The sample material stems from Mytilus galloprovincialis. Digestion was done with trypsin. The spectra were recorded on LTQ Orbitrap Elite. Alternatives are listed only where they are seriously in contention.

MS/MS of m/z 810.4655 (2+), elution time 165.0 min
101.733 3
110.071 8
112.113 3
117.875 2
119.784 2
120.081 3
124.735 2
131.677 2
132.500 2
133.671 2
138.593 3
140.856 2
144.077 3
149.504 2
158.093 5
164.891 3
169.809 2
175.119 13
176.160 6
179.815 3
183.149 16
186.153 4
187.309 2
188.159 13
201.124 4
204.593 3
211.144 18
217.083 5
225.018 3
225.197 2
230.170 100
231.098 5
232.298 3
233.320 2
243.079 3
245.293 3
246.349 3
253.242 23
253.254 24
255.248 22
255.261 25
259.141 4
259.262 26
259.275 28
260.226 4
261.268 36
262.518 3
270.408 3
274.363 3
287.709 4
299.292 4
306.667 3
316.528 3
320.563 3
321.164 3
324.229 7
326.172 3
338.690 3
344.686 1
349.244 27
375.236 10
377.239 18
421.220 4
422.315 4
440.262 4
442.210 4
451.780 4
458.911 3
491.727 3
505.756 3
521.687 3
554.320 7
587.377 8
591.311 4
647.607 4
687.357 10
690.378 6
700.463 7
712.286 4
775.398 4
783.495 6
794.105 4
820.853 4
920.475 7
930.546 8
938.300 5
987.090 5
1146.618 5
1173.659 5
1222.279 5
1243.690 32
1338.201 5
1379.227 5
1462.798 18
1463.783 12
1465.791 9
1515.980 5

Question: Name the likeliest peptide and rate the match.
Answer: [TMT6plex]-FPLLTEVSEVTR
Probability correct: 0.99

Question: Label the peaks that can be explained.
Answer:
| m/z | ion |
|---|---|
| 120.081 | immonium F |
| 158.093 | y1-NH3 |
| 175.119 | y1 |
| 230.170 | whole tag |
| 259.141 | y2-NH3 |
| 324.229 | PLL internal |
| 349.244 | a1 |
| 375.236 | y3 |
| 377.239 | b1 |
| 554.320 | PLLTE internal |
| 587.377 | b3 |
| 591.311 | y5 |
| 690.378 | y6 |
| 700.463 | b4 |
| 783.495 | b5-H2O |
| 920.475 | y8 |
| 930.546 | b6 |
| 1243.690 | y11 |

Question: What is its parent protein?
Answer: Large ribosomal subunit protein mL49 (MGAL_10B046929, A0A8B6GNY8), residues 155 to 166.

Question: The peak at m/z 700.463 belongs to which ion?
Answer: It is b4 at m/z 700.463: the first 4 residues (FPLL), charge 1+.

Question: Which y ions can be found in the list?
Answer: y1, y3, y5, y6, y8 and y11.

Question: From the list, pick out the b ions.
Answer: b1, b3, b4 and b6.